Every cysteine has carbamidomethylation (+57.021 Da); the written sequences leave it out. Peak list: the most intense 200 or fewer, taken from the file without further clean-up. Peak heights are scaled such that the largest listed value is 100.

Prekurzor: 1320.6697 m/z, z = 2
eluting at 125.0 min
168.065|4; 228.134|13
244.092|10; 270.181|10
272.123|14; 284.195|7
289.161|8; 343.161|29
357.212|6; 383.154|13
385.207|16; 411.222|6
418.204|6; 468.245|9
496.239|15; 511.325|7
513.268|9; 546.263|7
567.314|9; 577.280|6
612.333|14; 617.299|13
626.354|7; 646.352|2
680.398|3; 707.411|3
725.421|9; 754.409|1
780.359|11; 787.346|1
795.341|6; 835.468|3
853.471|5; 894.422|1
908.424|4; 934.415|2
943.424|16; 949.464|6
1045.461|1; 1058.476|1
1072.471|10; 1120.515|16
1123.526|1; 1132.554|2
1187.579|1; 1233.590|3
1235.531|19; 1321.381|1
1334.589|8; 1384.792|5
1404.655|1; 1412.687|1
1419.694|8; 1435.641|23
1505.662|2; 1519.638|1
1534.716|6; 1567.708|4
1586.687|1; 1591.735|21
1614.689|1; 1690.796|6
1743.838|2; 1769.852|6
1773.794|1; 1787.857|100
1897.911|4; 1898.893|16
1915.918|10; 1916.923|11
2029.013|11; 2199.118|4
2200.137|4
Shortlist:
#1 VQDVGLLQPVGVTVYEYYAQENR - firm
PTMs: none
Intensity explained: 75%
Protein match: Complement C3 isoform X1 (LOC106564830, A0A1S3L7F1)
Protein's organism: Salmo salar
Precursor neutral mass: 2639.325 Da
Order taken from the database: V1-Q2, G5-L6, N22-R23
Peak annotations:
- 228.134: b2
- 244.092: QD internal
- 270.181: VGL internal
- 272.123: DVG internal
- 284.195: GLL internal
- 289.161: y2
- 343.161: b3
- 357.212: VGVT internal
- 385.207: DVGL internal
- 418.204: y3
- 546.263: y4
- 612.333: b6
- 617.299: y5
- 707.411: b7-H2O
- 725.421: b7
- 780.359: y6
- 835.468: b8-H2O
- 853.471: b8
- 894.422: y15 2+
- 943.424: y7
- 949.464: y16-H2O 2+
- 1072.471: y8
- 1235.531: y9
- 1334.589: y10
- 1435.641: y11
- 1534.716: y12
- 1591.735: y13
- 1690.796: y14
- 1769.852: y15-H2O
- 1787.857: y15
- 1897.911: y16-H2O
- 1898.893: y16-NH3
- 1915.918: y16
- 1916.923: y16 isotope
- 2029.013: y17
- 2199.118: y19
- 2200.137: y19 isotope

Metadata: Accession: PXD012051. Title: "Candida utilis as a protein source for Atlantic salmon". Species: Salmo salar. Sample details: material: blood plasma. Cleavage enzyme: trypsin. The peptides were measured on Q Exactive.